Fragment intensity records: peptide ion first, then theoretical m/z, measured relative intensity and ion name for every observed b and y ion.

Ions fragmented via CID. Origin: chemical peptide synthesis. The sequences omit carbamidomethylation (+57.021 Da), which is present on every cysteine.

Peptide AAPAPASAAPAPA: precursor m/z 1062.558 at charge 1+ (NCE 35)
311.17	10	b(4)
355.20	30	y(4)
408.22	60	b(5)
426.23	230	y(5)
479.26	20	b(6)
497.27	260	y(6)
566.29	240	b(7)
584.30	60	y(7)
637.33	999	b(8)
708.37	90	b(9)
752.39	110	y(9)
805.42	879	b(10)
823.43	80	y(10)
876.46	50	b(11)
920.48	490	y(11)
973.51	669	b(12)
991.52	40	y(12)

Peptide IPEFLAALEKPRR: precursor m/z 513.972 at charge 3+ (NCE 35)
278.69	95	y(4) 2+
399.75	48	y(6) 2+
428.27	95	y(3)
435.27	95	y(7) 2+
470.79	333	y(8) 2+
487.26	48	b(4)
527.33	143	y(9) 2+
600.34	428	b(5)
665.39	619	y(11) 2+
683.40	48	b(12) 2+
713.91	999	y(12) 2+

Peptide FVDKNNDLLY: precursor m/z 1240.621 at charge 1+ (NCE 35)
490.27	30	b(4)
604.31	70	b(5)
718.35	60	b(6)
751.36	10	y(6)
833.38	240	b(7)
879.46	100	y(7)
946.46	300	b(8)
994.48	120	y(8)
1059.55	999	b(9)

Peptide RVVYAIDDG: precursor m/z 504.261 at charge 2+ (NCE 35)
191.07	90	y(2)
256.18	10	b(2)
306.09	350	y(3)
351.72	220	b(6) 2+
355.25	180	b(3)
409.23	130	b(7) 2+
419.18	180	y(4)
466.75	809	b(8) 2+
490.21	160	y(5)
518.31	120	b(4)
589.35	380	b(5)
653.28	140	y(6)
702.43	999	b(6)
752.35	20	y(7)
817.46	330	b(7)
851.41	20	y(8)

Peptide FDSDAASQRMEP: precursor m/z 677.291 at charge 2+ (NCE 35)
263.10	100	b(2)
350.13	50	b(3)
376.15	10	y(3)
445.21	20	y(8) 2+
465.16	110	b(4)
489.72	20	b(9) 2+
502.73	10	y(9) 2+
532.25	370	y(4)
536.20	190	b(5)
546.24	150	y(10) 2+
555.24	50	b(10) 2+
603.76	40	y(11) 2+
607.24	350	b(6)
619.76	50	b(11) 2+
660.31	360	y(5)
694.27	70	b(7)
747.35	999	y(6)
818.38	709	y(7)
822.33	190	b(8)
889.42	300	y(8)
1004.45	130	y(9)
1091.48	210	y(10)
1206.51	20	y(11)

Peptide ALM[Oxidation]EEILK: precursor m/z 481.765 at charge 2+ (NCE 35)
147.11	50	y(1)
185.13	200	b(2)
260.20	80	y(2)
332.16	100	b(3)
373.28	60	y(3)
389.70	529	y(6) 2+
446.25	320	y(7) 2+
461.21	30	b(4)
502.32	70	y(4)
590.25	40	b(5)
631.37	460	y(5)
703.33	110	b(6)
778.40	999	y(6)
816.42	140	b(7)

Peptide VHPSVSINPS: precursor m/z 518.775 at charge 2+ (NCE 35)
203.10	420	y(2)
237.13	80	b(2)
317.15	130	y(3)
417.73	50	b(8) 2+
421.22	10	b(4)
430.23	10	y(4)
466.25	130	b(9) 2+
607.32	20	b(6)
703.36	20	y(7)
720.40	180	b(7)
800.41	80	y(8)
834.45	999	b(8)

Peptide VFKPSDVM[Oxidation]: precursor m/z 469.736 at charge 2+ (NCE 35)
166.05	160	y(1)
247.14	280	b(2)
265.12	70	y(2)
375.24	130	b(3)
380.15	10	y(3)
387.21	150	b(7) 2+
420.20	50	y(7) 2+
559.32	20	b(5)
564.23	699	y(5)
674.35	120	b(6)
692.33	999	y(6)
773.42	340	b(7)
839.40	130	y(7)

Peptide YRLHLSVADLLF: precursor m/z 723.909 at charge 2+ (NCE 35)
279.17	10	y(2)
385.72	10	b(6) 2+
470.77	10	b(8) 2+
528.29	240	b(9) 2+
570.31	60	b(4)
578.32	30	y(5)
584.83	659	b(10) 2+
641.37	999	b(11) 2+
642.38	130	y(11) 2+
683.40	50	b(5)
764.42	10	y(7)
770.43	10	b(6)
869.50	50	b(7)
940.54	40	b(8)
1055.56	40	b(9)
1168.65	60	b(10)

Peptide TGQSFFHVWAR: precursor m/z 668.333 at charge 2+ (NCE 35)
246.16	90	y(2)
287.14	70	b(3)
334.68	40	y(5) 2+
374.17	50	b(4)
403.19	20	b(7) 2+
408.22	30	y(6) 2+
432.24	799	y(3)
481.75	50	y(7) 2+
521.24	60	b(5)
525.27	160	y(8) 2+
531.30	529	y(4)
581.28	270	b(10) 2+
589.30	240	y(9) 2+
617.81	310	y(10) 2+
805.36	300	b(7)
815.43	999	y(6)
904.43	529	b(8)
962.50	430	y(7)
1049.53	539	y(8)
1090.51	140	b(9)
1161.55	130	b(10)
1177.59	10	y(9)

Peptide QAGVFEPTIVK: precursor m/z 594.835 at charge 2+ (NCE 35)
200.10	30	b(2)
246.18	50	y(2)
257.12	20	b(3)
356.19	130	b(4)
359.27	20	y(3)
417.24	30	y(7) 2+
466.78	60	y(8) 2+
495.29	30	y(9) 2+
503.26	40	b(5)
530.81	30	y(10) 2+
557.37	360	y(5)
632.30	20	b(6)
686.41	310	y(6)
833.48	999	y(7)
932.55	20	y(8)
943.49	20	b(9)
989.57	140	y(9)
1042.56	30	b(10)

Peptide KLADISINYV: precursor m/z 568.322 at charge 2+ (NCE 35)
242.19	10	b(2)
281.15	120	y(2)
313.22	30	b(3)
314.69	20	b(6) 2+
395.19	100	y(3)
428.25	70	b(4)
508.28	30	y(4)
509.78	999	b(9) 2+
541.33	390	b(5)
595.31	190	y(5)
628.37	50	b(6)
708.39	30	y(6)
741.45	220	b(7)
823.42	20	y(7)
855.49	290	b(8)
894.46	30	y(8)
1007.54	20	y(9)
1018.56	170	b(9)

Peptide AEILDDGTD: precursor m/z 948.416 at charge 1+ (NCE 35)
314.17	40	b(3)
407.14	20	y(4)
427.26	60	b(4)
522.17	160	y(5)
542.28	170	b(5)
635.25	260	y(6)
657.31	340	b(6)
714.33	210	b(7)
748.34	240	y(7)
815.38	999	b(8)
877.38	10	y(8)